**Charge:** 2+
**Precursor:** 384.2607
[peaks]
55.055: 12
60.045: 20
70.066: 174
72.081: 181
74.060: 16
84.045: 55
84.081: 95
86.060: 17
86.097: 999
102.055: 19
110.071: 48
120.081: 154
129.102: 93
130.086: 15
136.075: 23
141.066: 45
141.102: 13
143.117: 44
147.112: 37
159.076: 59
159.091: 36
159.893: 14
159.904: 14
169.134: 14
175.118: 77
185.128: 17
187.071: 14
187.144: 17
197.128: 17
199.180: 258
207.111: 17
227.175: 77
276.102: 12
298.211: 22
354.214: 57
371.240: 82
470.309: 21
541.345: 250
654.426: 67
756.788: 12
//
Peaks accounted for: [(175.12, "y(1) +R"), (371.24, "y(3) +PV"), (470.31, "y(4) +V"), (541.35, "y(5) +A"), (654.43, "y(6) +L"), (227.18, "b(2) +IL"), (298.21, "b(3) +A"), (354.21, "y(3)-NH3"), (199.18, "a(2)"), (169.13, "internal-VP-CO"), (185.13, "internal-LA"), (197.13, "internal-VP"), (70.07, "imm. P"), (72.08, "imm. V"), (86.10, "imm. L/I")]
Top hit: ILAVPVR (secure, 98%)
Formula: C36H66N10O8 | Calculated monoisotopic mass: 766.5065 Da | Mass error: +0.4 ppm | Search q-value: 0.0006 | Source protein: A disintegrin and metalloproteinase with thrombospondin motifs 2 (ADAMTS2, O95450)

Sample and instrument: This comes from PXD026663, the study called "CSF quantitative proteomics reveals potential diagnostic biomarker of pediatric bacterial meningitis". Species sampled: Homo sapiens. Sample conditions: material: cerebrospinal fluid. The digest was prepared with trypsin. Spectra were acquired on Q Exactive. Fragment peaks have been charge-reduced to 1+ wherever their charge could be determined.